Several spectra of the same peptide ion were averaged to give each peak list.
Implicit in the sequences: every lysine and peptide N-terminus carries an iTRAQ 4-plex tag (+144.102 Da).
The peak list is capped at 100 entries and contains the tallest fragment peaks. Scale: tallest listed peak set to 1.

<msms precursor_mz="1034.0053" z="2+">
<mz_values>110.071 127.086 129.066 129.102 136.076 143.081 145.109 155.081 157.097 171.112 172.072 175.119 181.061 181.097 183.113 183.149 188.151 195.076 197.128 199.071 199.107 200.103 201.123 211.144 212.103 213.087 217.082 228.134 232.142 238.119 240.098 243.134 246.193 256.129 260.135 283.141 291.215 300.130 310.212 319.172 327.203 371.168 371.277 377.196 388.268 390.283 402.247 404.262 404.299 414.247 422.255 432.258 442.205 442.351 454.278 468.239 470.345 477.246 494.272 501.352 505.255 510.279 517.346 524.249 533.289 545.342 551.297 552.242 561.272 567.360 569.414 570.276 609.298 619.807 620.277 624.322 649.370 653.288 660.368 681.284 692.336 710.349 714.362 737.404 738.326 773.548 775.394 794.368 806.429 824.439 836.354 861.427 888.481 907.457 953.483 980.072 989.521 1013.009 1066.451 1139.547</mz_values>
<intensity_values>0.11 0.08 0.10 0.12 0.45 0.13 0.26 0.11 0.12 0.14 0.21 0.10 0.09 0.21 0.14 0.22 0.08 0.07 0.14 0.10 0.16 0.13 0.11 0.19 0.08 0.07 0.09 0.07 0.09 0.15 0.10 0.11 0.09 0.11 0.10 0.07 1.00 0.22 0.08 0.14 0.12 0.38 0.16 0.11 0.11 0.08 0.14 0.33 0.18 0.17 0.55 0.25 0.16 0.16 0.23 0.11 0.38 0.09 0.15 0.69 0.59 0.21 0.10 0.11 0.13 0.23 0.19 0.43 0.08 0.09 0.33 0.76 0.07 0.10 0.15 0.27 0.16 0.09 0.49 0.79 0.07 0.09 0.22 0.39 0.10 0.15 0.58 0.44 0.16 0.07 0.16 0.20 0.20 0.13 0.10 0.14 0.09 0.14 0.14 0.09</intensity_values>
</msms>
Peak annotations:
y1 +R: 175.119
y4 +MAQ: 505.255
y5 +D: 620.277
y7 +SE: 836.354
y9 +TE: 1066.451
b1 +S: 232.142
b2 +S: 319.172
b3 +L: 432.258
b4 +L: 545.342
b5 +D: 660.368
b6 +D: 775.394
b7 +L: 888.481
b3-H2O: 414.247
a3: 404.262
a4: 517.346
whole tag: 145.109
Call: SSLLDDLLTESEDMAQR [99%]
Modified residues: only the fixed ones; Chemical formula: C82[13C]3H143N22[15N]O34S; Bond coverage: 12 of 16

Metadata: Taxon: Plasmodium falciparum. Which fragmentation method? HCD.